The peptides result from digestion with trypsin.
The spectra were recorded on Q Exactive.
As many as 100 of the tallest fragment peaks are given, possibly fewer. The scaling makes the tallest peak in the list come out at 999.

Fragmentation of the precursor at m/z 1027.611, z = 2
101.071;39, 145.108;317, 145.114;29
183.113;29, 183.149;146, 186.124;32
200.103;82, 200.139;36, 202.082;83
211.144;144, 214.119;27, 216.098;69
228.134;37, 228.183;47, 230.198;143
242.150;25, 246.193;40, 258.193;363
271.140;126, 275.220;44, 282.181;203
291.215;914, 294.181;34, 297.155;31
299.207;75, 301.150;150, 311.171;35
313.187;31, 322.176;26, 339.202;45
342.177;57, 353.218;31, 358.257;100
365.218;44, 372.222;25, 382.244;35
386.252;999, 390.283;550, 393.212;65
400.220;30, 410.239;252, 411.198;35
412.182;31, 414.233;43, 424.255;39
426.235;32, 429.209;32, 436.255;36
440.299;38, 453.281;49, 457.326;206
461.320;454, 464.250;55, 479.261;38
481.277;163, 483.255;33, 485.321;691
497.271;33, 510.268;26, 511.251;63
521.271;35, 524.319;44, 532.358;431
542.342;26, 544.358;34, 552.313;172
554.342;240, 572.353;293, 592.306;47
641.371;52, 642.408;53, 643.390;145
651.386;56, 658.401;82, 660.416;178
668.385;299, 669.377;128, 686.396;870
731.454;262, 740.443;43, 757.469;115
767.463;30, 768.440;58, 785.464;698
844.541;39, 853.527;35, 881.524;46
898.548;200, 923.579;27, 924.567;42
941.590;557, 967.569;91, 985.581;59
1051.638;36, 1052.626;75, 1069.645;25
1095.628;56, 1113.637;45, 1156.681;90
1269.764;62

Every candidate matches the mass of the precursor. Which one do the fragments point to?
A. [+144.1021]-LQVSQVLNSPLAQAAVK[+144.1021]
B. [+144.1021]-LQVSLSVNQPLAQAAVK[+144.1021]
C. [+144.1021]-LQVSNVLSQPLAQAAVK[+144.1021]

[+144.1021]-LQVSNVLSQPLAQAAVK[+144.1021], listed as C.

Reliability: firm, 99%
Annotation: 291.215 y1 | 390.283 y2 | 461.320 y3 | 532.358 y4 | 660.416 y5 | 731.454 y6 | 844.541 y7 | 941.590 y8 | 1069.645 y9 | 1156.681 y10 | 1269.764 y11 | 258.193 b1 | 386.252 b2 | 485.321 b3 | 572.353 b4 | 686.396 b5 | 785.464 b6 | 898.548 b7 | 985.581 b8 | 1113.637 b9 | 643.390 y5-NH3 | 924.567 y8-NH3 | 1052.626 y9-NH3 | 554.342 b4-H2O | 668.385 b5-H2O | 768.440 b6-NH3 | 881.524 b7-NH3 | 967.569 b8-H2O | 1095.628 b9-H2O | 230.198 a1 | 358.257 a2 | 457.326 a3 | 544.358 a4 | 658.401 a5 | 757.469 a6 | 183.149 internal PL-CO | 186.124 internal NV-CO | 200.103 internal AQ | 200.139 internal QV-CO | 202.082 internal SN | 211.144 internal PL | 214.119 internal NV | 216.098 internal SQ | 228.134 internal QV | 242.150 internal AAV | 271.140 internal AQA | 282.181 internal PLA | 301.150 internal VSN | 313.187 internal LAQ | 339.202 internal QPL | 342.177 internal AQAA | 400.220 internal VSNV | 410.239 internal QPLA | 414.233 internal SNVL | 426.235 internal LSQP | 429.209 internal QVSN | 481.277 internal PLAQA | 552.313 internal PLAQAA | 101.071 Imm-Q | 145.108 cleaved tag